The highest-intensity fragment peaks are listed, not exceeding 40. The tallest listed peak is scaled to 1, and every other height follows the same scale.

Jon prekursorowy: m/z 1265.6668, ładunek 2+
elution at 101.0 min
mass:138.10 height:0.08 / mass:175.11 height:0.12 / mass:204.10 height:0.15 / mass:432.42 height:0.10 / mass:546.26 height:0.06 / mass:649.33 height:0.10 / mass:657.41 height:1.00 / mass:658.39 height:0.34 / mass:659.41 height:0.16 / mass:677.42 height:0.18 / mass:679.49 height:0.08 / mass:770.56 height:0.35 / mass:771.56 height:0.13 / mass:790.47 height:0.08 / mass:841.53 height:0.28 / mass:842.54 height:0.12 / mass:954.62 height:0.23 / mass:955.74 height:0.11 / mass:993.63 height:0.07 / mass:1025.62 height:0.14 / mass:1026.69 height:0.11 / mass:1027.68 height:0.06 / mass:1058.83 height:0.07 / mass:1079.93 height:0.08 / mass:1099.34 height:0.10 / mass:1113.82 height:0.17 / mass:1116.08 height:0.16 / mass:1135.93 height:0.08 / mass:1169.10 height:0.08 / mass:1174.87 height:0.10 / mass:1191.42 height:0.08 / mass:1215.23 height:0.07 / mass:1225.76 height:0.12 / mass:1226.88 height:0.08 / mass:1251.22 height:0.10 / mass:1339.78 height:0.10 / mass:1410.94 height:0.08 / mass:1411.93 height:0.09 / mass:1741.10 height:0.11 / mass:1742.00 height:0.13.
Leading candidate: TAFEDLIGSGEANSLALALPQGTVR
Confidence: near certain
Formula: C110H180N30O38
Theoretical neutral mass: 2529.3075 Da
Bonds covered: 13 of 24
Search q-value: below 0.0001
Order not fixed by the main ion series: A2-L6, G8-E11, S14-L15, P20-Q21, G22-V24
Peak labels: 657.41 = y_6, 770.56 = y_7, 658.39 = y_6 13C, 841.53 = y_8, 954.62 = y_9, 677.42 = b_6, 1025.62 = y_10, 1742.00 = y_18 13C, 771.56 = y_7 13C, 1225.76 = y_12, 175.11 = y_1, 1741.10 = y_18, 1026.69 = y_10 13C, 955.74 = y_9 13C, 1339.78 = y_13, 432.42 = y_4, 649.33 = a_6, 1411.93 = y_14 13C, 1410.94 = y_14, 790.47 = b_7, 1226.88 = y_12 13C, 1215.23 = y_24++, 546.26 = b_5-H2O

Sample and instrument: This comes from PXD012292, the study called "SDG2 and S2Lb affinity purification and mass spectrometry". The sample was taken from Arabidopsis thaliana. Digest: trypsin. Acquisition instrument: Orbitrap Fusion. Low-resolution MS/MS; allow 0.5 m/z on fragment masses.